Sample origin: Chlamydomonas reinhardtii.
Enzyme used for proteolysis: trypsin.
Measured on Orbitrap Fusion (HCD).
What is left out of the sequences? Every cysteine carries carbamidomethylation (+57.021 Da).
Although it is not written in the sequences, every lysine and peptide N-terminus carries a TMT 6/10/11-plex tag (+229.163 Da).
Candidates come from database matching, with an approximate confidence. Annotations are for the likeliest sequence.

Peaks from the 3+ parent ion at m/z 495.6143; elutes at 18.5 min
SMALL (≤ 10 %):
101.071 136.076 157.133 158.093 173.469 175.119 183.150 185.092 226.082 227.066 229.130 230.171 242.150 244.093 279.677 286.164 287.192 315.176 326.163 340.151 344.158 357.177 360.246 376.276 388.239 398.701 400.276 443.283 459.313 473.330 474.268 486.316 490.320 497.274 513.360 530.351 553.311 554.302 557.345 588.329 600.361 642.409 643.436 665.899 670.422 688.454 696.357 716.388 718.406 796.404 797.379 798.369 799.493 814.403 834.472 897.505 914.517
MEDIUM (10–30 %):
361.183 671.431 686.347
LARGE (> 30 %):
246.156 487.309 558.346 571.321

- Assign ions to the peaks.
  175.119 y1 +R | 246.156 y2 +A | 361.183 y3 +N(deam) | 474.268 y4 +I | 571.321 y5 +P | 286.164 y5(2+) | 686.347 y6 +D | 814.403 y7 +Q | 287.192 b1 +G | 388.239 b2 +T | 487.309 b3 +V | 558.346 b4 +A | 671.431 b5 +L | 799.493 b6 +Q | 914.517 b7 +D | 158.093 y1-NH3 | 229.130 y2-NH3 | 344.158 y3-NH3 | 797.379 y7-NH3 | 398.701 y7-H2O(2+) | 360.246 a2 | 459.313 a3 | 530.351 a4 | 643.436 a5 | 242.150 LQ internal | 244.093 QD internal | 357.177 LQD internal | 101.071 immonium Q | 230.171 cleaved tag

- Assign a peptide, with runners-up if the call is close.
  GTVALQDPIN(deam)AR, probability 0.99

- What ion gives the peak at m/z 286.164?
  The peak at m/z 286.164 comes from y5(2+), that is, the last 5 residues (PINAR), charge 2+.

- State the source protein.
  Polycystin cation channel PKD1/PKD2 domain-containing protein (CHLRE_17g715300v5, A0A2K3CPX6), residues 495 to 506; the same sequence is also encoded elsewhere (other genes: 1).

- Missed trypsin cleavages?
  Zero missed sites.

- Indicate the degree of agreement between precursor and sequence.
  Referenced to the computed m/z of 495.6139, the error is +0.9 ppm.